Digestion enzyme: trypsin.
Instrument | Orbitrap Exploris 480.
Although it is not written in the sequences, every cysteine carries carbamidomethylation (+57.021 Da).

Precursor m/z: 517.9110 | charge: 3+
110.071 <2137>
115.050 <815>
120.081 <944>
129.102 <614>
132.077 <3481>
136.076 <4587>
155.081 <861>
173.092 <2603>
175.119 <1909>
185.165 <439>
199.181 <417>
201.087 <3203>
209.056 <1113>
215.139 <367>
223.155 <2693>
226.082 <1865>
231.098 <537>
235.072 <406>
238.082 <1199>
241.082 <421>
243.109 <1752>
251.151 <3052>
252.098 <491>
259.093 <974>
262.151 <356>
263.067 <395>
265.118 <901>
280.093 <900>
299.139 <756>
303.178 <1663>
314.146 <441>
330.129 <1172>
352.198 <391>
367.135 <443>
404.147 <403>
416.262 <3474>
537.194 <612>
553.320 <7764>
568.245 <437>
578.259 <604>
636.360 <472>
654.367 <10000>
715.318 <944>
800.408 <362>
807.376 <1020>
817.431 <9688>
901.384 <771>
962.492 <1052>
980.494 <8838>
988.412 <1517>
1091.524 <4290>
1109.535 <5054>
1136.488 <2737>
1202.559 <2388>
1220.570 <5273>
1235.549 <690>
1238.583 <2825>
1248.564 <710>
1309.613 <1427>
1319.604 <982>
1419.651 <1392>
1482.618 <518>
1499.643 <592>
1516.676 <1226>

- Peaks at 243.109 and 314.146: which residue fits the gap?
  Observed 71.037, residue mass 71.037, matched to alanine (A).

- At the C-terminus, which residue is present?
  R = arginine.

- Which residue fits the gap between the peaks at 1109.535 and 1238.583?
  That is a gap of 129.048, so it matches glutamate (E) (residue mass 129.043).

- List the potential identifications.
  NQAEEYYTHLQR (99%)

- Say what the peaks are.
  175.119: y1
303.178: y2
416.262: y3
553.320: y4
654.367: y5
817.431: y6
980.494: y7
1109.535: y8
1238.583: y9
1309.613: y10
243.109: b2
314.146: b3
636.360: y5-H2O
800.408: y6-NH3
962.492: y7-H2O
1091.524: y8-H2O
1220.570: y9-H2O
226.082: b2-NH3
173.092: internal-AE-CO
201.087: internal-AE
223.155: internal-HL-CO
231.098: internal-EE-CO
241.082: internal-EE-H2O
251.151: internal-HL
259.093: internal-EE
265.118: internal-YT
330.129: internal-AEE
352.198: internal-THL
110.071: immonium H
136.076: immonium Y

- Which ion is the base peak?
  m/z 654.367 is identified as y5, representing the last 5 residues (THLQR), charge 1+.